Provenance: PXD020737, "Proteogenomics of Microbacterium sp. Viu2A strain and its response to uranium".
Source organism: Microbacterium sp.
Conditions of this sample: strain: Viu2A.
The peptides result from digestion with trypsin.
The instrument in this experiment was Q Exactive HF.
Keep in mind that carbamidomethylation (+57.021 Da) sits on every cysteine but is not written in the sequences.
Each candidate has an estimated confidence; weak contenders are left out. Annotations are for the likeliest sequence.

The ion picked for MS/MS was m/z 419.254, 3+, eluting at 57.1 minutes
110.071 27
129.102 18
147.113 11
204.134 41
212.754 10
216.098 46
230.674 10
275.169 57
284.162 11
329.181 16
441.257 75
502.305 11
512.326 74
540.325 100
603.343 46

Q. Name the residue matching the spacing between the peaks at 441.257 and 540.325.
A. The separation is 99.068, consistent with valine (V) at residue mass 99.068.

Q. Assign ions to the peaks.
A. 147.113 -> y(1) +K | 204.134 -> y(2) +G | 275.169 -> y(3) +A | 502.305 -> y(5) +NI | 603.343 -> y(6) +T | 441.257 -> b(4) | 540.325 -> b(5) +V | 129.102 -> y(1)-H2O | 512.326 -> a(5) | 216.098 -> int. TN | 329.181 -> int. LTN

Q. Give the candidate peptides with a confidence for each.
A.
  GRLNVLTNIAGK | 0.99

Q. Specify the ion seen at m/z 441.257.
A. The peak at m/z 441.257 belongs to b(4), i.e. the first 4 residues (GRLN), charge 1+.

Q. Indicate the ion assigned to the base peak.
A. The ion b(5) gives the peak at m/z 540.325; it corresponds to the first 5 residues (GRLNV), charge 1+.